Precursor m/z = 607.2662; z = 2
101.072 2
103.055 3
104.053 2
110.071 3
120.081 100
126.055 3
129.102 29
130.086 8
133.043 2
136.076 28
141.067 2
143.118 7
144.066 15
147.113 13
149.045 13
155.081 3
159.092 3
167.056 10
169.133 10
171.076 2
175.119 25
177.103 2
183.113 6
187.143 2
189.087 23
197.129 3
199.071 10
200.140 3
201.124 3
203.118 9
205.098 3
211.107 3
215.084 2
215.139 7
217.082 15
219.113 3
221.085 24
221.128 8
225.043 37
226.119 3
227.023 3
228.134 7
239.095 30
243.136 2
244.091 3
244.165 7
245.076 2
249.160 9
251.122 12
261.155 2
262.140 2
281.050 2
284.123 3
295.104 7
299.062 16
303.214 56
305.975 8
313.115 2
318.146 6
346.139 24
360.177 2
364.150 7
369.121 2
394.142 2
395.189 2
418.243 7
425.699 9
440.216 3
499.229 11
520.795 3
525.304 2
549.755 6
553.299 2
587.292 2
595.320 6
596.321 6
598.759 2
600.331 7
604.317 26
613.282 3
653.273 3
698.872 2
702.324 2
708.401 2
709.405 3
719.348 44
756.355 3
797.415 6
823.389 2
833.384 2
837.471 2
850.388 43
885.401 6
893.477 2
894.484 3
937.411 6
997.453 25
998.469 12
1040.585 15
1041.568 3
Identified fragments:
175.12 → y1
303.21 → y2
418.24 → y3
604.32 → y4
719.35 → y5
360.18 → y5^2
850.39 → y6
425.70 → y6^2
997.45 → y7
499.23 → y7^2
549.76 → y8^2
217.08 → b2
364.15 → b3
587.29 → y4-NH3
702.32 → y5-NH3
199.07 → b2-H2O
346.14 → b3-H2O
189.09 → a2
598.76 → parent-NH3^2
394.14 → internal FMD
104.05 → immonium M
120.08 → immonium F
159.09 → immonium W
Leading candidate: DTFMDWDKR
Confidence in the match: 0.99
Modifications: none; Monoisotopic mass: 1212.5234 Da; Species: Clostridioides difficile; Order not fixed by the main ion series: none

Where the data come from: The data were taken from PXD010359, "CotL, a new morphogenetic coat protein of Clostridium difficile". The sample was prepared from Clostridioides difficile 630. Protein digestion was performed with trypsin. Mass spectrometer Q Exactive HF, fragmentation HCD.